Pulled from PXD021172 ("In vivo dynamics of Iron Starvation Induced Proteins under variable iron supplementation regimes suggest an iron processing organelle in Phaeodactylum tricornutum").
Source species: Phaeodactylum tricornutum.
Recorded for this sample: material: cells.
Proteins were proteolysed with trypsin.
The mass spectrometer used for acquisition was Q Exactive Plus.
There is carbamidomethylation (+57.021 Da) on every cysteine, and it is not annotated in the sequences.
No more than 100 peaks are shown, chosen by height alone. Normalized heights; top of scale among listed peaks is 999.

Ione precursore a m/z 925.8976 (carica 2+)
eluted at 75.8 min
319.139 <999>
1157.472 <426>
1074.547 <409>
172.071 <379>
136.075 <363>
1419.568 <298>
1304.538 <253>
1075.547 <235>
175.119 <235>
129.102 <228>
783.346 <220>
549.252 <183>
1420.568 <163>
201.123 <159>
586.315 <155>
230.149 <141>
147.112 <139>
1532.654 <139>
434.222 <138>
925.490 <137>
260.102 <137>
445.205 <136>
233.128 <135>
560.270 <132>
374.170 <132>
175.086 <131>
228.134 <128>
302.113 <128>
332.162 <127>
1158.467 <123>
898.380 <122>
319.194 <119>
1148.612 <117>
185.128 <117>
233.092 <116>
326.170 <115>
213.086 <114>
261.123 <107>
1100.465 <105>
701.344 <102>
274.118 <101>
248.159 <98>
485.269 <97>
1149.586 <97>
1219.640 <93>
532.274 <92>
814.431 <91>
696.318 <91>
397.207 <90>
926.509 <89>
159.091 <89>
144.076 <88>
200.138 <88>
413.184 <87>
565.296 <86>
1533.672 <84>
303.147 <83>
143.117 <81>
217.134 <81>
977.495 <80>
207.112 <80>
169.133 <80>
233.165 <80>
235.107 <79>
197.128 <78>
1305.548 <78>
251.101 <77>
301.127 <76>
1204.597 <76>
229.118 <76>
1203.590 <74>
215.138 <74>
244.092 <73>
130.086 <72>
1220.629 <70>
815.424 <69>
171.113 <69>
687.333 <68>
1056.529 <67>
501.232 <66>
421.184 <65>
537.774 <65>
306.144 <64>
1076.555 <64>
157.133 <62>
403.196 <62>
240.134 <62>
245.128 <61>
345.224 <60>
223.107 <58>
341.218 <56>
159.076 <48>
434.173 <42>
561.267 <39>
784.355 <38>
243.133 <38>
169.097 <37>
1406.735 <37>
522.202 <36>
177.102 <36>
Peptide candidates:
#1 NGFIDFGW(ox)DSFDDATK | 90%
Mods: oxidation on W8; Molecular formula: C84H111N19O29; Monoisotopic mass: 1849.7795 Da; Precursor mass error: +0.6 ppm; Intensity explained: 41%; Bonds covered: 14 of 15; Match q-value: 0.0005; Protein: Protein fucoxanthin chlorophyll a/c protein (PTTT1_LOCUS50574, A0A8J9X892); Position in protein: 150-165; Organism: Phaeodactylum tricornutum; Measured neutral mass: 1849.781 Da; Order not fixed by the main ion series: N1-G2
Interpreted peaks: y1-18 at 129.102 | y1-17 at 130.086 | a2 at 144.076 | y1 at 147.112 | imm(W) at 159.091 | b2 at 172.071 | y2-18 at 230.149 | y2 at 248.159 | b3-18 at 301.127 | b3-17 at 302.113 | b3 at 319.139 | y3 at 319.194 | y4 at 434.222 | y5 at 549.252 | y6 at 696.318 | y7 at 783.346 | y7 iso1 at 784.355 | y8 at 898.380 | y9 at 1100.465 | y10 at 1157.472 | y10 iso1 at 1158.467 | y11 at 1304.538 | y11 iso1 at 1305.548 | y12 at 1419.568 | y12 iso1 at 1420.568 | y13 at 1532.654